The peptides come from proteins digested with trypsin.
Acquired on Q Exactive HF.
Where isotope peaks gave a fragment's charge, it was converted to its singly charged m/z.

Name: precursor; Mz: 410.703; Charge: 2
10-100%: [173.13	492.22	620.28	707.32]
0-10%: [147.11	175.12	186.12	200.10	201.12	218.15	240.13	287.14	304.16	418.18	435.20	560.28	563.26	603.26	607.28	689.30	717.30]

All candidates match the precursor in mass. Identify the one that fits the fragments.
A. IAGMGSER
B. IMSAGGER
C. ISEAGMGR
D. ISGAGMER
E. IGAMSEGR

Option: D; peptide: ISGAGMER. The b and y ions that match come to 3 for A, 3 for B, 4 for C, 8 for D and 2 for E.

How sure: 99%
Fragment assignments: {"y1": 175.12, "y2": 304.16, "y3": 435.20, "y4": 492.22, "y5": 563.26, "y6": 620.28, "y7": 707.32, "b2": 201.12, "y2-NH3": 287.14, "y3-NH3": 418.18, "y6-NH3": 603.26, "y7-H2O": 689.30, "b3-H2O": 240.13, "a2": 173.13}